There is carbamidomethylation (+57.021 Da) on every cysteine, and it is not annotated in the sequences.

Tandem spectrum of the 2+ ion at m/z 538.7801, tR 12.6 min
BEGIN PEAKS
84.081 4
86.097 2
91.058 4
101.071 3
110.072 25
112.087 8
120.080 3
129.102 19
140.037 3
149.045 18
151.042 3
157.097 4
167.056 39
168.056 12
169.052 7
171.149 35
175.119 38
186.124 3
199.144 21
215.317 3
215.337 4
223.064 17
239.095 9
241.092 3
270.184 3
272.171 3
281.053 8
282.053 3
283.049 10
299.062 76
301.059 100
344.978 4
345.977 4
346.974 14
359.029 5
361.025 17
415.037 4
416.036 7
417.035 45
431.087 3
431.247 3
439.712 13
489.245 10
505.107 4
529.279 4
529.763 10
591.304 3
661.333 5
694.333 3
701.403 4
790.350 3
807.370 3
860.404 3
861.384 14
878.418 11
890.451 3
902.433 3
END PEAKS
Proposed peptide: VVASEEMRR
Confidence: 99%
PTMs: none | Formula: C43H77N15O15S | Monoisotopic mass: 1075.5444 Da | Error: +1.1 ppm | Matched intensity: 24% | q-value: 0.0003 | Protein's organism: Frankia alni | Precursor neutral mass: 1075.546 Da | Order not fixed by the main ion series: S4-E5, E6-R8
Peak annotations: y1 at 175.119, y4 at 591.304, y6 at 807.370, y7 at 878.418, y7^2 at 439.712, y8^2 at 489.245, b2 at 199.144, b3 at 270.184, b8 at 902.433, y6-NH3 at 790.350, y7-H2O at 860.404, y7-NH3 at 861.384, a2 at 171.149, immonium R-NH3 at 112.087

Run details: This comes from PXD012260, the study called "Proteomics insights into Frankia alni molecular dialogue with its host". The biological source of the sample is Frankia alni ACN14a. The sample: strain: ACN14a. Digestion enzyme: trypsin. Run on Q Exactive.